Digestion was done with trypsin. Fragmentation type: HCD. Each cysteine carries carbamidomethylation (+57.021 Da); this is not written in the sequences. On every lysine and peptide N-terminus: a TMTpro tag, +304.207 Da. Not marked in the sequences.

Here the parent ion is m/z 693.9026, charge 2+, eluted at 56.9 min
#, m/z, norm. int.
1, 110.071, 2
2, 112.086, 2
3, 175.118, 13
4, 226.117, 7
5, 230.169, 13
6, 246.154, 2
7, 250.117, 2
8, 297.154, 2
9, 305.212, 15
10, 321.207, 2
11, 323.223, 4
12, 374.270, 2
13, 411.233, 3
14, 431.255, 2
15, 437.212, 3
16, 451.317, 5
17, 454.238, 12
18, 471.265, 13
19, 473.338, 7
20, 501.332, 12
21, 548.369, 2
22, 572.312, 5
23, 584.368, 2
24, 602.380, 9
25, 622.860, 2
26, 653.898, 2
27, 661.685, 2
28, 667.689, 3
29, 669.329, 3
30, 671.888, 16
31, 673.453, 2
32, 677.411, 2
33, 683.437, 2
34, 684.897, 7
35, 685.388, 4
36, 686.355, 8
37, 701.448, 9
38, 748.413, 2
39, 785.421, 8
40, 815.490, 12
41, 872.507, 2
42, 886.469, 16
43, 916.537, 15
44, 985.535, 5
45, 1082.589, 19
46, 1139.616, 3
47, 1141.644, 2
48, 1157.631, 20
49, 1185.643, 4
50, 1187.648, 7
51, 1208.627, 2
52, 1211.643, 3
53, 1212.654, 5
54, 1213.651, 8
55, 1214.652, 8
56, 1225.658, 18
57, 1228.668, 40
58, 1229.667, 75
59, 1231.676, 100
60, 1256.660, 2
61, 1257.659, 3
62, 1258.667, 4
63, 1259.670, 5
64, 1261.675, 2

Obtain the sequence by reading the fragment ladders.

Precursor at m/z 693.9026 and 2+, hence neutral mass 1385.791 Da.

The y-ion series, read from the C-terminus, with a start of 19.018 (water plus a proton):
y1 175.118: +156.100 = R
y2 246.154: +71.036 = A
y4 471.265: +225.111 = perhaps P + Q (order unknown)
y5 572.312: +101.047 = T
y6 686.355: +114.043 = N
y7 785.421: +99.066 = V
y8 886.469: +101.048 = T
y9 985.535: +99.066 = V
Spacing between the final y ion and MH+: 401.26 = P with the terminal +304.21

The b series is read from the N-terminus and starts from a proton (1.007):
b2 501.332: +500.325 = perhaps P + V, after taking off the terminal +304.21 (order unknown)
b3 602.380: +101.048 = T
b4 701.448: +99.068 = V
b5 815.490: +114.042 = N
b6 916.537: +101.047 = T
b8 1141.644: +225.107 = perhaps P + Q (order unknown)
Last b ion to MH+ minus water: 227.14 = perhaps A + R, or L/I + N, or Q + V (order unknown)

Result: PVTVNT[225.107]AR, incomplete where a mass is shown.

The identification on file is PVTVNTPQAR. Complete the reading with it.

Gap 225.107 -> PQ (225.111)
The peptide's calculated mass is 1385.795 Da.

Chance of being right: 99%
Matched peaks: [(112.09, "Imm-R-NH3"), (175.12, "y1"), (246.15, "y2"), (297.15, "PQA internal"), (305.21, "cleaved tag"), (374.27, "a1"), (454.24, "y4-NH3"), (471.27, "y4"), (473.34, "a2"), (501.33, "b2"), (572.31, "y5"), (584.37, "b3-H2O"), (602.38, "b3"), (669.33, "y6-NH3"), (673.45, "a4"), (683.44, "b4-H2O"), (684.90, "parent-H2O²⁺"), (685.39, "parent-NH3²⁺"), (686.36, "y6"), (701.45, "b4"), (785.42, "y7"), (815.49, "b5"), (886.47, "y8"), (916.54, "b6"), (985.54, "y9"), (1141.64, "b8")]